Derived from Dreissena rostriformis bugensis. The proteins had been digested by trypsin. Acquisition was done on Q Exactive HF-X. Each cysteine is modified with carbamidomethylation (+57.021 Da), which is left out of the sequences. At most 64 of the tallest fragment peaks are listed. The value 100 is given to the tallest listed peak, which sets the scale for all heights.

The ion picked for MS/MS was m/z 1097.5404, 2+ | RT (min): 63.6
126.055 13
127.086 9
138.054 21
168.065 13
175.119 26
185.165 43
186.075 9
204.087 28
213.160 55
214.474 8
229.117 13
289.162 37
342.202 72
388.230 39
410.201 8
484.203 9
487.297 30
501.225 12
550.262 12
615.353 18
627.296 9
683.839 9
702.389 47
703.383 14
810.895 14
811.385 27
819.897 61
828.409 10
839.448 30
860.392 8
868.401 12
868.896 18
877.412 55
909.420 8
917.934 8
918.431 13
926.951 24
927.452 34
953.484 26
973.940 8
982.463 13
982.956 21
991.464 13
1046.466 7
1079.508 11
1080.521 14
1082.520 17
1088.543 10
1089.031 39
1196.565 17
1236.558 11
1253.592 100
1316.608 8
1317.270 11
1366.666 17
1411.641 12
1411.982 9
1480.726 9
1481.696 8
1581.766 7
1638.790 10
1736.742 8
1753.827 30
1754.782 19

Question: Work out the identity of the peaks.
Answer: 175.119 is y1 | 289.162 is y2 | 388.230 is y3 | 487.297 is y4 | 615.353 is y5 | 702.389 is y6 | 839.448 is y7 | 953.484 is y8 | 1082.520 is y9 | 1196.565 is y10 | 1253.592 is y11 | 627.296 is y11++ | 1366.666 is y12 | 683.839 is y12++ | 1480.726 is y13 | 1581.766 is y14 | 1638.790 is y15 | 819.897 is y15++ | 1753.827 is y16 | 877.412 is y16++ | 926.951 is y17++ | 991.464 is y18++ | 213.160 is b2 | 342.202 is b3 | 828.409 is b8 | 1236.558 is y11-NH3 | 810.895 is y15-H2O++ | 868.401 is y16-H2O++ | 868.896 is y16-NH3++ | 917.934 is y17-H2O++ | 918.431 is y17-NH3++ | 982.463 is y18-H2O++ | 982.956 is y18-NH3++ | 811.385 is b8-NH3 | 185.165 is a2 | 1088.543 is precursor-H2O++ | 1089.031 is precursor-NH3++ | 229.117 is internal VE | 927.452 is y17++ isotope

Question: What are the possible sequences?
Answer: IVEVN[Deamidated]GTNIGNENHSQVVNR, 99%

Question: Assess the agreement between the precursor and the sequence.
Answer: The calculated value is m/z 1097.5460, and the resulting error is -5.1 ppm.